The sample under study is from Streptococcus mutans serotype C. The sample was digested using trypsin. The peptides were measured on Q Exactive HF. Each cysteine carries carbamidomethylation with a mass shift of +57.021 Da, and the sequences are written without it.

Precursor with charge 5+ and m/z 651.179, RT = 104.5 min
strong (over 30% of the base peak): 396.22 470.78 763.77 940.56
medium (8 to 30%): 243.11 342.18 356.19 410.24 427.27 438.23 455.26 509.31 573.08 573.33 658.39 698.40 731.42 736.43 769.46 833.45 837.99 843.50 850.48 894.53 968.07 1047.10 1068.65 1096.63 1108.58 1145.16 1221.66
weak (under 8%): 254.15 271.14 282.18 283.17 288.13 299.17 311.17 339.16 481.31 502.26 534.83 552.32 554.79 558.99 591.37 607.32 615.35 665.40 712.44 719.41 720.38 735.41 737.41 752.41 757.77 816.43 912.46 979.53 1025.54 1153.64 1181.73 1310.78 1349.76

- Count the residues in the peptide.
  31 residues in total.

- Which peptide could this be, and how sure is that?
  * VGNALPLANIPVGTFIHNIELKPGKGAELIR (high, 99%)

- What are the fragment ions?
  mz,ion
658.39,y6
843.50,y8 +GK
940.56,y9 +P
470.78,y9 2+
1068.65,y10 +K
534.83,y10 2+
1181.73,y11 +L
591.37,y11 2+
1310.78,y12 +E
712.44,y13 2+ +I
769.46,y14 2+ +N
837.99,y15 2+ +H
558.99,y15 3+
894.53,y16 2+ +I
968.07,y17 2+ +F
1047.10,y19 2+ +GT
698.40,y19 3+
1096.63,y20 2+ +V
731.42,y20 3+
1145.16,y21 2+ +P
763.77,y21 3+
271.14,b3 +VGN
342.18,b4 +A
455.26,b5 +L
552.32,b6 +P
665.40,b7 +L
736.43,b8 +A
850.48,b9 +N
438.23,b5-NH3
719.41,b8-NH3
833.45,b9-NH3
427.27,a5
243.11,internal GNA
254.15,internal PVG
282.18,internal ALP
283.17,internal KPG
299.17,internal NAL
356.19,internal GNAL
396.22,internal NALP
502.26,internal PVGTF
509.31,internal PLANI
615.35,internal PVGTFI